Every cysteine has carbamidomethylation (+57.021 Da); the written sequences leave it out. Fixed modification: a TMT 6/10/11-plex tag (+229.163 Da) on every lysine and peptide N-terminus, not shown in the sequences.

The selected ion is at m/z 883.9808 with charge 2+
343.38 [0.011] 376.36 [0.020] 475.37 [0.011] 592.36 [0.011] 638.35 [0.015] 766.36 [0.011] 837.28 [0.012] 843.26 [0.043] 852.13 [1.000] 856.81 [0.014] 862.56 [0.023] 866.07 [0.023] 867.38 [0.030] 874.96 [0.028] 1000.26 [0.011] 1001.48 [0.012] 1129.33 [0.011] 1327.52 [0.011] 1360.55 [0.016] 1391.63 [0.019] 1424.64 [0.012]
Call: INYM(+15.99)YAQYVK, probability 90%
Modifications: oxidation on M4
Bonds covered: 4 of 9
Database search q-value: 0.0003
Protein: cGMP-specific 3',5'-cyclic phosphodiesterase (PDE5A, O76074)
Position in protein: 407-416
Taxon: Homo sapiens
Measured neutral mass: 1765.947 Da
Peaks accounted for:
475.37  y2
638.35  y3
766.36  y4
874.96  p-H2O²⁺
1001.48  b6
1391.63  b9

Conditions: The sample comes from Homo sapiens. Conditions of this sample: run type: fraction series; material: hiPSC-derived pancreatic endocrine cells and adult pancreatic islets (mixed in TMT pool); extract: basic pH reversed-phase peptide fraction. Proteins were proteolysed with trypsin. Acquisition: CID on Orbitrap Fusion. Expect fragment mass errors of up to 0.5 m/z.